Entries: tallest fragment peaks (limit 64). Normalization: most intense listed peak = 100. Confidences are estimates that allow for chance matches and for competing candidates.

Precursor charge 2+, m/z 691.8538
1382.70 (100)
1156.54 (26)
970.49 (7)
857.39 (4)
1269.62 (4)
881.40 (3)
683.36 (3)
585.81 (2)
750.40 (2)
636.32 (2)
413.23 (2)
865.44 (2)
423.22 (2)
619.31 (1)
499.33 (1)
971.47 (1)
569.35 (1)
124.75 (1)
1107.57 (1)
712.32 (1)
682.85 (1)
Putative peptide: IIGELSHDELEK (99%)
Modifications: none; Chemical formula: C60H99N15O22; Calculated mass: 1381.7089 Da; Error: -11.5 ppm; Backbone bonds with an ion: 7 of 11; Protein match: WD repeat-containing protein JIP5 (PDIGIT_LOCUS9155, A0A9W4XPJ5); Residues: 398-409; Protein's organism: Periconia digitata; Precursor neutral mass: 1381.693 Da; Residues whose order the peaks leave open: G3-E4, S6-H7, E9-L10, E11-K12
What each peak is: 413.23 -> b4, 682.85 -> prec-H2O^2, 750.40 -> b7, 857.39 -> y7, 865.44 -> b8, 970.49 -> y8, 1107.57 -> b10, 1156.54 -> y10, 1269.62 -> y11, 1382.70 -> prec

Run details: Source species: Periconia digitata. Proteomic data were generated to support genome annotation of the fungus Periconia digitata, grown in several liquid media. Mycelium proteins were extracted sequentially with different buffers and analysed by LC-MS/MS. Sample details: strain: Y3 (CNCM I-4278); material: mycelium. The digest was prepared with trypsin. The measurements were made on timsTOF Pro.